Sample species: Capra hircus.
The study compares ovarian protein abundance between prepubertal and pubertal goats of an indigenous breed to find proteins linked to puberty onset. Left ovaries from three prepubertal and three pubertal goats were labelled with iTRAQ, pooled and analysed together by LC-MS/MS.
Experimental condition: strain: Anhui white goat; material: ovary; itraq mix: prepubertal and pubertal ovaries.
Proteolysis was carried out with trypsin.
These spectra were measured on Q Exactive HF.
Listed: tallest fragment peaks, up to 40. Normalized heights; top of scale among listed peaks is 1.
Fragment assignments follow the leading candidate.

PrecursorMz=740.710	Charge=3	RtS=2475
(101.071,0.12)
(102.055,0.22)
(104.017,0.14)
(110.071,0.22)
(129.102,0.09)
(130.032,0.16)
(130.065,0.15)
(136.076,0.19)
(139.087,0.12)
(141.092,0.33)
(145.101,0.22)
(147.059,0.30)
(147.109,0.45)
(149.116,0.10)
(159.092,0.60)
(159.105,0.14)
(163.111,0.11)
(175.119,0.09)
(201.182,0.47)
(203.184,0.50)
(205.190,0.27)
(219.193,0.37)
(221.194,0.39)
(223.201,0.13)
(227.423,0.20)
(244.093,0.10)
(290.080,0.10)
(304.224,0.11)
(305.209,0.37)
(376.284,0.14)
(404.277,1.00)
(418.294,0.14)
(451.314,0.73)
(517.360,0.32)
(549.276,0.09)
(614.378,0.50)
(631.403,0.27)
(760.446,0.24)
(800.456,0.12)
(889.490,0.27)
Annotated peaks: b1 404.277; y1 451.314; W immonium 159.092; y2 614.378; cleaved tag 305.209; b2 517.360; b5 889.490; b3 631.403; b4 760.446; E immonium 102.055; Y immonium 136.076; a1 376.284; y3 800.456; Q immonium 101.071; internal-NE 244.093; internal-C[Propionamide]D 290.080
Ranked matches:
- [iTRAQ8plex]-VLNEEC[Propionamide]DQNWYK[iTRAQ8plex] (0.70)
Observed mass: 2219.108 Da